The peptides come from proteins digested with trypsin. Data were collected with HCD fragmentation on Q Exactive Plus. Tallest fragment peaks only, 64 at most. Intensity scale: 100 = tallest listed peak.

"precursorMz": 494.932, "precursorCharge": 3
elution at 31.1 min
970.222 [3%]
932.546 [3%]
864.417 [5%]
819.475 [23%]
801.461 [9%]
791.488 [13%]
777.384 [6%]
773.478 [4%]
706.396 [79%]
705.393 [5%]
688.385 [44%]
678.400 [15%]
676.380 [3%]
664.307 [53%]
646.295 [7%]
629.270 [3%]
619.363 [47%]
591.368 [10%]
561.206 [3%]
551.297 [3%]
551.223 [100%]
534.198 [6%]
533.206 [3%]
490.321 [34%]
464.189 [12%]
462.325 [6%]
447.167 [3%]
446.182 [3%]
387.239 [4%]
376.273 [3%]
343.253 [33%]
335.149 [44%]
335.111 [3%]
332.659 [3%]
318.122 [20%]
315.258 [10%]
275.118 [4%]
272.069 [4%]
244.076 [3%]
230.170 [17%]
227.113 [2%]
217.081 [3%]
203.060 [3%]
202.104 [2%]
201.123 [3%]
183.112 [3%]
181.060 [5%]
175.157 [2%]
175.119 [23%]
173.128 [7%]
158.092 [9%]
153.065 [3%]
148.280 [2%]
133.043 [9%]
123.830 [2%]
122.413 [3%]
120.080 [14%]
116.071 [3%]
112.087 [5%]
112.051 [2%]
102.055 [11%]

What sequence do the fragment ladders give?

Precursor at m/z 494.932 and 3+, hence neutral mass 1481.774 Da.

Starting from water plus a proton (19.018), the y series reads from the C-terminus:
y1 175.119: +156.101 = R
y2 335.149: +160.030 = C(+57.02)
y3 464.189: +129.040 = E
y4 551.223: +87.034 = S
y5 664.307: +113.084 = L/I
y6 777.384: +113.077 = L/I
y7 864.417: +87.033 = S
Going from the last y ion to the whole peptide (MH+): 618.36 = an unread stretch

Stepping through the b ions from the N-terminus, beginning from a proton (1.007):
b1 343.253: +342.246 = L/I with the terminal +229.16
b2 490.321: +147.068 = F
b3 619.363: +129.042 = E
b4 706.396: +87.033 = S
b5 819.475: +113.079 = L/I

Peptide matched to the spectrum: (+229.16)-LFESLLSEC(+57.02)R, computed mass 1481.775 Da. The ladders do not distinguish L from I.

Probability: 99%
Annotation: 102.055 (imm E), 112.087 (imm R-NH3), 120.080 (imm F), 133.043 (imm C(cam)), 158.092 (y1-NH3), 173.128 (internal-SL-CO), 175.119 (y1), 183.112 (internal-SL-H2O), 201.123 (internal-SL), 217.081 (internal-ES), 230.170 (cleaved tag), 315.258 (a1), 318.122 (y2-NH3), 332.659 (y5^2), 335.149 (y2), 343.253 (b1), 446.182 (y3-H2O), 447.167 (y3-NH3), 462.325 (a2), 464.189 (y3), 490.321 (b2), 533.206 (y4-H2O), 534.198 (y4-NH3), 551.223 (y4), 591.368 (a3), 619.363 (b3), 646.295 (y5-H2O), 664.307 (y5), 678.400 (a4), 688.385 (b4-H2O), 706.396 (b4), 777.384 (y6), 791.488 (a5), 801.461 (b5-H2O), 819.475 (b5), 864.417 (y7)